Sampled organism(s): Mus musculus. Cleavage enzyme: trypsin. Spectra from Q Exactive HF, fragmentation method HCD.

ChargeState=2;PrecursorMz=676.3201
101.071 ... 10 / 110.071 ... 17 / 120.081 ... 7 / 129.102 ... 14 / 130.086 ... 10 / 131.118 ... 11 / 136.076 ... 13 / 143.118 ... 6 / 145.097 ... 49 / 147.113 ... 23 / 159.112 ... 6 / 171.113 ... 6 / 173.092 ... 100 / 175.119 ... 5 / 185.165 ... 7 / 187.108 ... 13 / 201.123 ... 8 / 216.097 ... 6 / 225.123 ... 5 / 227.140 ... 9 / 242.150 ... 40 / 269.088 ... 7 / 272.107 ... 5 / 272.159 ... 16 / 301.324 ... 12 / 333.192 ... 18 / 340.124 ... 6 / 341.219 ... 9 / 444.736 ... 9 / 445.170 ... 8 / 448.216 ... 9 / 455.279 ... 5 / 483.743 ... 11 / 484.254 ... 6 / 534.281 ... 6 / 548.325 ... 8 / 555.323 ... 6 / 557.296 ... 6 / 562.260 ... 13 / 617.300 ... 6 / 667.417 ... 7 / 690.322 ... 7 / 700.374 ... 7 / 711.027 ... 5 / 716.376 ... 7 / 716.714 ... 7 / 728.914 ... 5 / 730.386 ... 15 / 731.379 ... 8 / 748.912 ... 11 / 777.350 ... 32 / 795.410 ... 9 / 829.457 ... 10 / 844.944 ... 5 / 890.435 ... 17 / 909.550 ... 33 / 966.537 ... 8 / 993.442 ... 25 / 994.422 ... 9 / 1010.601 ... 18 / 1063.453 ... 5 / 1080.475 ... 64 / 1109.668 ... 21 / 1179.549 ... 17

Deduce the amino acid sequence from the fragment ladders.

The precursor, m/z 676.3201 with charge state 2+, has neutral mass 1350.626 Da.

y ladder from the C-terminus, baseline water + proton = 19.018:
y1 147.113: +128.095 = K
y2 333.192: +186.079 = W
y3 448.216: +115.024 = D
y4 562.260: +114.044 = N
y5 690.322: +128.062 = Q
y6 777.350: +87.028 = S
y7 890.435: +113.085 = L/I
y8 993.442: +103.007 = C
y9 1080.475: +87.033 = S
y10 1179.549: +99.074 = V
Final y -> MH+: 172.08 = a gap, perhaps A + T

With a proton (1.007) as the starting point, the b ladder from the N-terminus reads:
b2 173.092: +172.085 = a gap, perhaps A + T
b3 272.159: +99.067 = V

Result: [172.085 Da]VSCLSQNDWK, incomplete where a mass is shown. Any L could be I.

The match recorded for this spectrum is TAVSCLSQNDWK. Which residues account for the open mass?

TA accounts for the 172.085 gap (calc. 172.085).
Total: 1350.624 Da calculated, 1350.626 Da from the precursor.

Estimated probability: 99%
Fragment assignments:
* 147.113 = y(1) +K
* 333.192 = y(2) +W
* 448.216 = y(3) +D
* 562.260 = y(4) +N
* 690.322 = y(5) +Q
* 777.350 = y(6) +S
* 890.435 = y(7) +L
* 993.442 = y(8) +C
* 1080.475 = y(9) +S
* 1179.549 = y(10) +V
* 173.092 = b(2) +TA
* 272.159 = b(3) +V
* 129.102 = y(1)-H2O
* 130.086 = y(1)-NH3
* 1063.453 = y(9)-NH3
* 145.097 = a(2)
* 143.118 = int. AV-CO
* 159.112 = int. VS-CO
* 171.113 = int. AV
* 187.108 = int. VS
* 201.123 = int. LS
* 216.097 = int. SQ
* 445.170 = int. SQND
* 101.071 = Q immonium
Likely also present: LQVTPEGRIPLK/2 at m/z 675.91, with b(2) 242.150, b(3) 341.219, y(8) 909.550, y(9) 1010.601, y(10) 1109.668